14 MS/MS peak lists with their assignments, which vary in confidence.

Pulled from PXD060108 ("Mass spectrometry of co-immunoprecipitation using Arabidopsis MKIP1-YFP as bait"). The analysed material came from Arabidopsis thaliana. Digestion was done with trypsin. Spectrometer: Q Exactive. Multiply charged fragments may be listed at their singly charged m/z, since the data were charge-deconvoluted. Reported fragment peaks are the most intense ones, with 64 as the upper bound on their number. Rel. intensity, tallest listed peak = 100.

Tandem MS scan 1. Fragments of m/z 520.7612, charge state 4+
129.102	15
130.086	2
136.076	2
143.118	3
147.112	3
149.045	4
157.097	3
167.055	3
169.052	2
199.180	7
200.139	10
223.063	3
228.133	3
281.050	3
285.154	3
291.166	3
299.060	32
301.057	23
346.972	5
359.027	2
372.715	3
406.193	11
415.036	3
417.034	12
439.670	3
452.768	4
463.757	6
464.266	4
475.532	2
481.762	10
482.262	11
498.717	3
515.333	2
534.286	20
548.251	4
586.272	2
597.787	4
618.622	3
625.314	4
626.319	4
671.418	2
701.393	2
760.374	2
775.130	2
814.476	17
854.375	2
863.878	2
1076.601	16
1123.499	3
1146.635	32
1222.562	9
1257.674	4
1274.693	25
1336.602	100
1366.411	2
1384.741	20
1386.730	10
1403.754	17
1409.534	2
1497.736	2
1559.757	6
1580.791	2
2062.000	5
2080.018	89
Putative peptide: IINSDEVQSVVNPIKDGSK with a calcium ion in place of two protons (+37.947 Da); the site is not settled (40%)
Fragment annotation:
  129.102 y1-H2O
  130.086 y1-NH3
  147.112 y1
  199.180 a2
  291.166 y3
  372.715 y7++
  406.193 y4
  534.286 y5
  618.622 y17+++
  1123.499 b10
  1222.562 b11
  1336.602 b12
  2080.018 p

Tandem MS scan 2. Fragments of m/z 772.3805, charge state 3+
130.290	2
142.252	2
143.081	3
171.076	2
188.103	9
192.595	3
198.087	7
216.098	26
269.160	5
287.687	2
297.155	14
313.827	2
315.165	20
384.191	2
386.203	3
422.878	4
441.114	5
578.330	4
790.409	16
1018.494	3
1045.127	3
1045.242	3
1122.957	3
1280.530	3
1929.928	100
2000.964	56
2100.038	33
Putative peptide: NTVAPTTQVVYSQNPDANFVK with a sodium ion in place of a proton (+21.982 Da) (unlocalised) (40%)
Fragment annotation:
  188.103 a2
  198.087 b2-H2O
  216.098 b2
  297.155 b3-H2O
  315.165 b3
  386.203 b4
  578.330 y5
  1929.928 y17
  2000.964 y18
  2100.038 y19

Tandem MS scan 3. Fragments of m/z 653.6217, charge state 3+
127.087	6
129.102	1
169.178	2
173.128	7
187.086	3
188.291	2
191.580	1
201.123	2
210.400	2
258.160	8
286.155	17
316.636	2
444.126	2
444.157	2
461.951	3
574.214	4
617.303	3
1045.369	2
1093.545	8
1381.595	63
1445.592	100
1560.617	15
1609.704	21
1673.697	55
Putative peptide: not identified

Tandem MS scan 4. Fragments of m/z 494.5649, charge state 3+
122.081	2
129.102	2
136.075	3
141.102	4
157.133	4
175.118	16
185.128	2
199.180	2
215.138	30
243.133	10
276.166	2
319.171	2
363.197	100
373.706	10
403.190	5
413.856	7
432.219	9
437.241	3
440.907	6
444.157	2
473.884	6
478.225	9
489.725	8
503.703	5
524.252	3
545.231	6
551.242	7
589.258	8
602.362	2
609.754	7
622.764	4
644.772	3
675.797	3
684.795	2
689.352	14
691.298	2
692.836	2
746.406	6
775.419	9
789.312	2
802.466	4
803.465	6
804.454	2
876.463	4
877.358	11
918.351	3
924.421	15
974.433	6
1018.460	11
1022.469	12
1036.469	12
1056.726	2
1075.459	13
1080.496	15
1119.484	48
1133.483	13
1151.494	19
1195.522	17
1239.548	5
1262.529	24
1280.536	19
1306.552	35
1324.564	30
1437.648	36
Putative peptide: IEDVTPIPTDSTR with a calcium ion in place of two protons (+37.947 Da); the site is not settled (90%)
Fragment annotation:
  175.118 y1
  215.138 a2
  243.133 b2
  276.166 y2
  363.197 y3
  413.856 y11+++
  675.797 y12-H2O++
  684.795 y12++
  1119.484 b10
  1239.548 y11

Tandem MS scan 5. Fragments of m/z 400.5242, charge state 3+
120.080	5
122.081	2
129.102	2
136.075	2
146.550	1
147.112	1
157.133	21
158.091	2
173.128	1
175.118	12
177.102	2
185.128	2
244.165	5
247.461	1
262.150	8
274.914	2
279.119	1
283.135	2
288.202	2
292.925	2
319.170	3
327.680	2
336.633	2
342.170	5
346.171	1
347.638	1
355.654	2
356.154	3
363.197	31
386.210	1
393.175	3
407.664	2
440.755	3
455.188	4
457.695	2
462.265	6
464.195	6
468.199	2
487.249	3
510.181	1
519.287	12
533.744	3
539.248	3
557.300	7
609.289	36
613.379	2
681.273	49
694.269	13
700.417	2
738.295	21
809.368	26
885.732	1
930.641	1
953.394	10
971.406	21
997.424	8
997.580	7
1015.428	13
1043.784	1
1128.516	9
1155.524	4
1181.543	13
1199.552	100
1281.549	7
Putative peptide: AITELDGVTSR and a calcium ion in place of two protons (+37.947 Da), position not fixed by the fragments (90%)
Fragment annotation:
  157.133 a2
  158.091 y1-NH3
  175.118 y1
  185.128 b2
  262.150 y2
  336.633 y6++
  346.171 y3-NH3
  363.197 y3
  393.175 y7++
  457.695 y8++
  462.265 y4
  519.287 y5
  681.273 b6
  738.295 b7
  997.424 y9-H2O
  1015.428 y9
  1128.516 y10
  1199.552 p

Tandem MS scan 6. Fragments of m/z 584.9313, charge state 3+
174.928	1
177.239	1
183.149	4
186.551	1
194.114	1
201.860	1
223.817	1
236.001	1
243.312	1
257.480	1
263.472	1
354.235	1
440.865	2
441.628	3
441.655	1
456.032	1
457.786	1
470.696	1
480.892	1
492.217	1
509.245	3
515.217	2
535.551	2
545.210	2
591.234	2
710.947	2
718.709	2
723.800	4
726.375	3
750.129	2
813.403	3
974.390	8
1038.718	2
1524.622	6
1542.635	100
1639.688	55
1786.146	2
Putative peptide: LPPLQDDGPSSDNYGR + a sodium ion in place of a proton (+21.982 Da) (site open) (40%)
Fragment annotation:
  183.149 a2
  492.217 y4-NH3
  509.245 y4
  545.210 y10++
  974.390 y9
  1524.622 y14-H2O
  1542.635 y14
  1639.688 y15

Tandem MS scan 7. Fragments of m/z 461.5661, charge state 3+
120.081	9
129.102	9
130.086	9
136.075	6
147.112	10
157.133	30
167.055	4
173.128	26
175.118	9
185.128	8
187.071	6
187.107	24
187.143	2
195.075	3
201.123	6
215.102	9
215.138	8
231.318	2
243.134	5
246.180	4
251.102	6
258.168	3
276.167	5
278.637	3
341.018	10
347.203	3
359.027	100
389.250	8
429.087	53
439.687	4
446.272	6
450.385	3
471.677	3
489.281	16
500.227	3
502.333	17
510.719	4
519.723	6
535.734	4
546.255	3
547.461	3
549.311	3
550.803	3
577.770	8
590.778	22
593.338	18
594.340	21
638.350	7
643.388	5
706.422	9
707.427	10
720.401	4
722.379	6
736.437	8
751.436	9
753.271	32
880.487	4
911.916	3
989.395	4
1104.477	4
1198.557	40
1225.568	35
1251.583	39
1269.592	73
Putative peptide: LAGASEADIATVVK plus a calcium ion in place of two protons (+37.947 Da), site not determined (30%)
Fragment annotation:
  129.102 y1-H2O
  130.086 y1-NH3
  147.112 y1
  157.133 a2
  173.128 y3++
  185.128 b2
  215.138 y4-NH3++
  246.180 y2
  590.778 y12-H2O++
  753.271 b8
  1198.557 y12
  1251.583 y13-H2O
  1269.592 y13

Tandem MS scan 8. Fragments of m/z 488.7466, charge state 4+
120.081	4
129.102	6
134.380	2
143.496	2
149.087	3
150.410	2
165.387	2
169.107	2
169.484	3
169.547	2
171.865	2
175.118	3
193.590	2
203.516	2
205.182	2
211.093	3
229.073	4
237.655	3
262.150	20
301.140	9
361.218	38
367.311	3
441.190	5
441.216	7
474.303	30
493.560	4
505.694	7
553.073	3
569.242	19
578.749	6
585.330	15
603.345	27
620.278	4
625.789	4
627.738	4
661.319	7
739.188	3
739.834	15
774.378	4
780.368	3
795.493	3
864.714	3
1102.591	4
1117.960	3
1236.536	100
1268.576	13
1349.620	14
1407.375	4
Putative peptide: VKDEIVLDGNDIELVSR + a calcium ion in place of two protons (+37.947 Da) (site open) (90%)
Fragment annotation:
  175.118 y1
  237.655 y4++
  262.150 y2
  361.218 y3
  474.303 y4
  569.242 y10-H2O++
  603.345 y5
  625.789 y11-H2O++
  739.834 b13++
  1236.536 b11
  1268.576 y11
  1349.620 b12

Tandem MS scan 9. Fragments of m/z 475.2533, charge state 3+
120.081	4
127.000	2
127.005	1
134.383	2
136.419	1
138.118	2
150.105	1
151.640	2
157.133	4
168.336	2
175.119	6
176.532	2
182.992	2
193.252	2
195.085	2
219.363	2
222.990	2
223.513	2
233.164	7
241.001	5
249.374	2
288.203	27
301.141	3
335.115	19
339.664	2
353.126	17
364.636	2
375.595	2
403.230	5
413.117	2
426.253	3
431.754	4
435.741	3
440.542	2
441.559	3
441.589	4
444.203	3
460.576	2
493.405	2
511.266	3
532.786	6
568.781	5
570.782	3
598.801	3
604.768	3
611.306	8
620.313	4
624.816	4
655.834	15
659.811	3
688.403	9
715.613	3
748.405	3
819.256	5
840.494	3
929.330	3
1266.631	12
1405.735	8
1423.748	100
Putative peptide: IAVLVGTITDDLR with a calcium ion in place of two protons (+37.947 Da) (unlocalised) (90%)
Fragment annotation:
  157.133 a2
  175.119 y1
  288.203 y2
  403.230 y3
  570.782 y10++
  611.306 y11-H2O++
  620.313 y11++
  655.834 y12++
  1423.748 p

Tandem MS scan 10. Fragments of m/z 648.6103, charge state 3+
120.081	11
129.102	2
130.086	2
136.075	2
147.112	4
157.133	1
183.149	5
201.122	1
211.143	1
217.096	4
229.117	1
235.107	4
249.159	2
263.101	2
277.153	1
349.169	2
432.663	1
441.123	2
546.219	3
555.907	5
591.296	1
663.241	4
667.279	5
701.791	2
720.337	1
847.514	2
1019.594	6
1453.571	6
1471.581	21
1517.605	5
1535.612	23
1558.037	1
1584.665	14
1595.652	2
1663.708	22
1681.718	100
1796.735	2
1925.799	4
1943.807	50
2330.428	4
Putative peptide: FDPIGQGEGGEVELESDK, carrying a calcium ion in place of two protons (+37.947 Da) at an undetermined site (40%)
Fragment annotation:
  120.081 imm F
  129.102 y1-H2O
  130.086 y1-NH3
  147.112 y1
  183.149 PI-CO internal
  201.122 EV-CO internal
  211.143 PI internal
  229.117 EV internal
  235.107 a2
  263.101 b2
  349.169 y3
  591.296 y5
  720.337 y6
  1453.571 y14-H2O
  1471.581 y14
  1584.665 y15
  1595.652 b15
  1663.708 y16-H2O
  1681.718 y16
  1796.735 y17
  1943.807 p

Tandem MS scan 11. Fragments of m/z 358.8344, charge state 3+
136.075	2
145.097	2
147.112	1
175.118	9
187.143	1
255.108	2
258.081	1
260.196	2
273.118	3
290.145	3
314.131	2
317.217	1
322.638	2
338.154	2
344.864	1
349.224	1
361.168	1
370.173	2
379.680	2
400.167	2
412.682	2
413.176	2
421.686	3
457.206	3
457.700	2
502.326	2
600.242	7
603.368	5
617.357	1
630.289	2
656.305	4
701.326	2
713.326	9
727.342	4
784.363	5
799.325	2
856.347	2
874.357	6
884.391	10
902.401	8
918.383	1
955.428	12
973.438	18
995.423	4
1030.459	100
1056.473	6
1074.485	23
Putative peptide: TAYGAGIIDR and a calcium ion in place of two protons (+37.947 Da), position not fixed by the fragments (30%)
Fragment annotation:
  136.075 imm Y
  145.097 a2
  175.118 y1
  361.168 y7-H2O++
  370.173 y7++
  884.391 y8-H2O
  902.401 y8
  955.428 y9-H2O
  973.438 y9
  1074.485 p

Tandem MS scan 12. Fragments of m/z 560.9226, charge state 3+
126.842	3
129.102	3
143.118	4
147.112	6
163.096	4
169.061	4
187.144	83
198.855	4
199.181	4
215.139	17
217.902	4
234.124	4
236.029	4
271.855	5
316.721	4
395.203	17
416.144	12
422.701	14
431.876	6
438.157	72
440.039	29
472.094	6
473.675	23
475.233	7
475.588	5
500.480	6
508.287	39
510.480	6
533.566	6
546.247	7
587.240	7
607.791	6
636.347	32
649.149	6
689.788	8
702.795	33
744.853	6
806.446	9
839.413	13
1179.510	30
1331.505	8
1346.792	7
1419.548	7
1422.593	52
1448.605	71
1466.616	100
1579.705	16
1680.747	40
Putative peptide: TLATDGYDAVQIGYR, carrying a calcium ion in place of two protons (+37.947 Da) at an undetermined site (90%)
Fragment annotation:
  187.144 a2
  215.139 b2
  395.203 y3
  508.287 y4
  636.347 y5
  689.788 y12-NH3++
  806.446 y7
  1179.510 y10
  1448.605 y13-H2O
  1466.616 y13
  1579.705 y14
  1680.747 p

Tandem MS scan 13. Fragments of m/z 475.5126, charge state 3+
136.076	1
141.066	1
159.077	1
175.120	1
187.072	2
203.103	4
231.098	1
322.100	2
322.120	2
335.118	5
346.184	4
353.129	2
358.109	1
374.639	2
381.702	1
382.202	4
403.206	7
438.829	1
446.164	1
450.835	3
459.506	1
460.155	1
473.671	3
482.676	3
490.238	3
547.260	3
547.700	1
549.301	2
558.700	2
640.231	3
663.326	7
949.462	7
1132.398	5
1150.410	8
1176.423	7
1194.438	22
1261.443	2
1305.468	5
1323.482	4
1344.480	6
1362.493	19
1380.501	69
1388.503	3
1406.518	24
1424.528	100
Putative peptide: TETESEYGSGGGGR plus a calcium ion in place of two protons (+37.947 Da), site not determined (90%)
Fragment annotation:
  136.076 imm Y
  175.120 y1
  203.103 a2
  231.098 b2
  346.184 y4
  403.206 y5
  473.671 y10-H2O++
  482.676 y10++
  490.238 y6
  547.260 y7
  1176.423 y12-H2O
  1194.438 y12
  1305.468 y13-H2O
  1323.482 y13
  1424.528 p

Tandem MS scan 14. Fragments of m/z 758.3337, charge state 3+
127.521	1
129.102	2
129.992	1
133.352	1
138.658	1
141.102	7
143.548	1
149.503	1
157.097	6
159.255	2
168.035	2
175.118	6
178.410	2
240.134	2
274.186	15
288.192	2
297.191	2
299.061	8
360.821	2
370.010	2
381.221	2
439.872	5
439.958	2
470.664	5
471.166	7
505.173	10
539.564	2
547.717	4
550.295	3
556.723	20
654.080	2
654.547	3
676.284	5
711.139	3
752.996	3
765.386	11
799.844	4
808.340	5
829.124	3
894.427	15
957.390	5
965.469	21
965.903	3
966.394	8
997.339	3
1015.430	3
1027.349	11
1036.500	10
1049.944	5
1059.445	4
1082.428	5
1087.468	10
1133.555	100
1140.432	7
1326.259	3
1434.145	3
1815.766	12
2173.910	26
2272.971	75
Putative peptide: VGSVDAEEDSIPAAESQFEVR + a calcium ion in place of two protons (+37.947 Da) (site open) (90%)
Fragment annotation:
  129.102 a2
  157.097 b2
  175.118 y1
  240.134 PAA internal
  274.186 y2
  550.295 y4
  765.386 y6
  808.340 y14++
  894.427 y7
  957.390 y17-NH3++
  965.469 y8
  965.903 y17++
  1015.430 y18++
  1027.349 b10
  1036.500 y9
  1049.944 y19-H2O++
  1087.468 y20++
  1133.555 y10
  1140.432 b11
  1815.766 y16
  2173.910 y20
  2272.971 p